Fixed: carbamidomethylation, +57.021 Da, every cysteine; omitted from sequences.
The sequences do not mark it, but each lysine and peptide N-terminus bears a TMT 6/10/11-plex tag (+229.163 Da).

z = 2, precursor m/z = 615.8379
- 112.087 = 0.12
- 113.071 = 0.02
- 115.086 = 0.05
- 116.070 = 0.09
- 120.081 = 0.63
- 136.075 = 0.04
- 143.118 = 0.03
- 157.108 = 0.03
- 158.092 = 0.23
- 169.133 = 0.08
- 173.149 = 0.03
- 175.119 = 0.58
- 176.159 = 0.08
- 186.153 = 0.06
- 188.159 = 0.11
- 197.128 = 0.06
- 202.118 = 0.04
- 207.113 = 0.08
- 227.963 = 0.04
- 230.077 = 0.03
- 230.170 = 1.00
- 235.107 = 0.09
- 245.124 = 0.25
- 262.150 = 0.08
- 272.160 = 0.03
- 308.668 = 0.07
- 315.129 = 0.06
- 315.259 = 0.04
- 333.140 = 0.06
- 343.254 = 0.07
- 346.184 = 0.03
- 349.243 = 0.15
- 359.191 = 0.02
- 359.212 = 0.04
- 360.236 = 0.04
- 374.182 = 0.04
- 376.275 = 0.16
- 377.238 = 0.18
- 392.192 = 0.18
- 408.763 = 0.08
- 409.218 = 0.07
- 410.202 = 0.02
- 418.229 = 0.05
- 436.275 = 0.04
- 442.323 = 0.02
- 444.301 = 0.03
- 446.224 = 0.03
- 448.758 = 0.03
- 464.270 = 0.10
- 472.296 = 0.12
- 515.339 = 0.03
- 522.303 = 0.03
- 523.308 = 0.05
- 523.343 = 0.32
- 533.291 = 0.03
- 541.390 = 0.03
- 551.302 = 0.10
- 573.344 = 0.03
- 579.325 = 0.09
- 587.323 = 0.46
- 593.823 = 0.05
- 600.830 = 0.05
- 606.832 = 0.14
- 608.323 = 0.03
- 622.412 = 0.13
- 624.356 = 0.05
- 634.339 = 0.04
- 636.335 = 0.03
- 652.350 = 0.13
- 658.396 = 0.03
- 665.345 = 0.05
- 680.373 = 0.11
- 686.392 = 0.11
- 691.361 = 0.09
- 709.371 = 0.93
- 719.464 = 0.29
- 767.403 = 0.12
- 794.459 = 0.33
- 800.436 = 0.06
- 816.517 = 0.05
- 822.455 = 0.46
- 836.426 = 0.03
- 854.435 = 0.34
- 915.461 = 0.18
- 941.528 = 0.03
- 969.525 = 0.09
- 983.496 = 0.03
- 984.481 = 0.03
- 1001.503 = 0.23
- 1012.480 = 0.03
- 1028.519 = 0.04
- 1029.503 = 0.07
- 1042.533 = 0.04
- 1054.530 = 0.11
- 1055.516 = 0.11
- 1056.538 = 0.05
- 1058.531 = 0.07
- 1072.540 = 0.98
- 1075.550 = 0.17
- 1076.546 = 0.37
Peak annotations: 112.087 -> R-NH3 immonium | 120.081 -> F immonium | 157.108 -> y1-H2O | 158.092 -> y1-NH3 | 175.119 -> y1 | 207.113 -> internal FS-CO | 230.170 -> cleaved tag | 235.107 -> internal FS | 245.124 -> y2-NH3 | 262.150 -> y2 | 272.160 -> internal TGI | 333.140 -> internal SSTG | 349.243 -> a1 | 359.191 -> internal STGI | 377.238 -> b1 | 392.192 -> y3-NH3 | 409.218 -> y3 | 436.275 -> a2 | 464.270 -> b2 | 522.303 -> y4 | 523.308 -> a3 | 533.291 -> b3-H2O | 551.302 -> b3 | 579.325 -> y5 | 606.832 -> precursor-H2O++ | 624.356 -> a4 | 634.339 -> b4-H2O | 652.350 -> b4 | 680.373 -> y6 | 691.361 -> b5-H2O | 709.371 -> b5 | 767.403 -> y7 | 794.459 -> a6 | 822.455 -> b6 | 836.426 -> y8-H2O | 854.435 -> y8 | 941.528 -> a7 | 969.525 -> b7
Interpretation: FSSTGIFSR
Assignment confidence: very high
Calculated mass: 1229.6607 Da; Matched intensity: 54%; Bonds covered: 8 of 8; Protein: Serine protease ndl (ndl, P98159); Protein's organism: Drosophila melanogaster; Measured neutral mass: 1229.661 Da

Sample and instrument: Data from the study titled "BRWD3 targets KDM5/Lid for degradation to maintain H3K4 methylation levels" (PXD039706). Derived from Drosophila melanogaster. Sample conditions: material: embryos; time: 18-24 h after egg laying; extract: anti-HA immunoprecipitation; mixed conditions: BRWD3-HA IP and Oregon-R control IP, 3 replicates each. The protease here was trypsin. Data were collected with HCD fragmentation on Orbitrap Fusion.